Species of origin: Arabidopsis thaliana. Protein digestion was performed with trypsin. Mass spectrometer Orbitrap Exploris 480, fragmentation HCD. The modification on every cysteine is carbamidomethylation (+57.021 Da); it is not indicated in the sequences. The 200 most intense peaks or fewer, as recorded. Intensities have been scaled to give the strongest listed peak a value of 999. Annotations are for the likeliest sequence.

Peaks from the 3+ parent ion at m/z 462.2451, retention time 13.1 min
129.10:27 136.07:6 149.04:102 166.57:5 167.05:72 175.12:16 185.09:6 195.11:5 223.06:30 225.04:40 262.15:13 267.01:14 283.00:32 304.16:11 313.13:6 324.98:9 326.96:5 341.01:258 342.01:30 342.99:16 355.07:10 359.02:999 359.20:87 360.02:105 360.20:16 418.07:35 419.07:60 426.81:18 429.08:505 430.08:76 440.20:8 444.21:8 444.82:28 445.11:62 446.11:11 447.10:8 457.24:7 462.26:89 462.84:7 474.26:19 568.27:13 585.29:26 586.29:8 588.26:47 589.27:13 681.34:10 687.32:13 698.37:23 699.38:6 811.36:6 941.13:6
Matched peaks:
| m/z | ion |
|---|---|
| 175.12 | y1 |
| 262.15 | y2 |
| 359.20 | y3 |
| 588.26 | y5 |
| 687.32 | y6 |
| 457.24 | b4 |
| 585.29 | b5 |
| 698.37 | b6 |
| 440.20 | b4-NH3 |
| 568.27 | b5-NH3 |
| 681.34 | b6-NH3 |
| 360.20 | y3 M+1 |
| 586.29 | b5 M+1 |
| 589.27 | y5 M+1 |
| 699.38 | b6 M+1 |
Peptide candidates:
1. KAEQQLVNDPSR [good, 90%]
Formula: C57H97N19O21
Calculated monoisotopic mass: 1383.7106 Da
Precursor mass error: +2.0 ppm
Share of listed intensity explained: 10%
Backbone bonds with an ion: 7 of 11
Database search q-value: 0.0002